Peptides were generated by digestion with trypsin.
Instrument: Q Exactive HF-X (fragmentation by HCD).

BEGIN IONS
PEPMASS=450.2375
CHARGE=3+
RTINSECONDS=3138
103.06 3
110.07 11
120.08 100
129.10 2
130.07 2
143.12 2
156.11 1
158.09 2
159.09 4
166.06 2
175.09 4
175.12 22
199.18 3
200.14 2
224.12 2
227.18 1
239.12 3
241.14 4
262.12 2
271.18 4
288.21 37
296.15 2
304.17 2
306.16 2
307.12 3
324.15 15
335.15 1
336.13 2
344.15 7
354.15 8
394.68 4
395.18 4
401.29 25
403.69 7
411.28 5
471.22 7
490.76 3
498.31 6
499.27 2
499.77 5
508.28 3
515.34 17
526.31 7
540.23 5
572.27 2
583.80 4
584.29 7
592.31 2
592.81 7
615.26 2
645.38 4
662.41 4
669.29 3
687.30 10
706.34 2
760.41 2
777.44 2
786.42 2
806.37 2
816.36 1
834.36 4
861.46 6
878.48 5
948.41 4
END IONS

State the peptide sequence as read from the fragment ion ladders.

Precursor m/z = 450.2375, charge = 3+, neutral mass = 1347.691 Da.

y ladder, read from the C-terminal end, beginning with water plus a proton (19.018):
y1 175.12: +156.10 = R
y2 288.21: +113.09 = L/I
y3 401.29: +113.08 = L/I
y4 515.34: +114.05 = N
y5 662.41: +147.07 = F
y6 777.44: +115.03 = D
y7 878.48: +101.04 = T
Interval from the last y ion to the full peptide (MH+): 470.22 = a gap (residues unknown)

The b ions, taken from the N-terminus, build up from a proton (1.007):
b? 471.22: +470.21 = a gap (residues unknown)
b? 572.27: +101.05 = T
b? 687.30: +115.03 = D
b? 834.36: +147.06 = F
b? 948.41: +114.05 = N
MH+ less water exceeds the last b ion by 382.28, corresponding to a gap (residues unknown)

These singly charged ions give only part of the sequence: [gap 470.21]TDFNLLR. Leu and Ile weigh the same, so both are written L.

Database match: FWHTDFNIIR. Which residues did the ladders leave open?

- FWH: calculated 470.207, observed 470.21
Calculated mass 1347.672 Da; observed 1347.691 Da.

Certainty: near certain
Peak assignments:
  175.12 y1
  288.21 y2
  401.29 y3
  515.34 y4
  662.41 y5
  777.44 y6
  878.48 y7
  508.28 y8^2
  471.22 b3
  572.27 b4
  687.30 b5
  344.15 b5^2
  834.36 b6
  948.41 b7
  158.09 y1-NH3
  271.18 y2-NH3
  498.31 y4-NH3
  645.38 y5-NH3
  760.41 y6-NH3
  861.46 y7-NH3
  499.27 y8-H2O^2
  499.77 y8-NH3^2
  592.31 y9-H2O^2
  592.81 y9-NH3^2
  669.29 b5-H2O
  335.15 b5-H2O^2
  816.36 b6-H2O
  306.16 a2
  806.37 a6
  199.18 internal II-CO
  227.18 internal II
  239.12 internal HT
  262.12 internal FN
  296.15 internal WH-CO
  324.15 internal WH
  336.13 internal HTD-H2O
  354.15 internal HTD
  540.23 internal WHTD
  110.07 imm. H
  120.08 imm. F
  159.09 imm. W